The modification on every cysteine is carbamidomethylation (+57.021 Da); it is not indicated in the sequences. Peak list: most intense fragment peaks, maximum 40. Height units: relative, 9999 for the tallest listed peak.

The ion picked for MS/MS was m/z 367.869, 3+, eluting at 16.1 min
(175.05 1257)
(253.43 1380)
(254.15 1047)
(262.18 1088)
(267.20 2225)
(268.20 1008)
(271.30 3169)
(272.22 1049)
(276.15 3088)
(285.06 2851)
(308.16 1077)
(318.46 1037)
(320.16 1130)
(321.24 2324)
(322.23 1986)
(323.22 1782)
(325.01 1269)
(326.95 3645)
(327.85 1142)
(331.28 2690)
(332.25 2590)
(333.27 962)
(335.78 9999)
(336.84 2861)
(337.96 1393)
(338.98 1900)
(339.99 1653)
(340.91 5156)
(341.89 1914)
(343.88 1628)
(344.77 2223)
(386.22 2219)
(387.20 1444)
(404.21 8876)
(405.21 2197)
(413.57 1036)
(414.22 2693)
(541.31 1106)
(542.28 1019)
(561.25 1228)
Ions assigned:
175.05 y1+
276.15 y2+
404.21 y3+
541.31 y4+
271.30 y4++
344.77 y5++
285.06 b2+
414.22 b3+
561.25 b4+
340.91 b5-H2O++
386.22 a3+ or y3-H2O+
405.21 y3+ 13C
Shortlist: {"RKEFHQTR": "confident"}
Molecular formula: C47H76N18O13 | Calculated mass: 1100.5839 Da | Matched intensity: 40% | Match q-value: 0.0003 | Source protein: Uncharacterized protein (TCDM_04668, V5BG30) | Location: 48-55 | Precursor neutral mass: 1100.585 Da

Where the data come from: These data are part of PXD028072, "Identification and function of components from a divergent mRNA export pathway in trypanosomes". Sample origin: Trypanosoma cruzi Dm28c. Experimental condition: strain: Dm28c; treatment: pull-down bait TcSub2. Protease for the digest: trypsin. These spectra were measured on LTQ Orbitrap XL ETD. Fragments were measured at unit resolution, so match them within 0.5 m/z.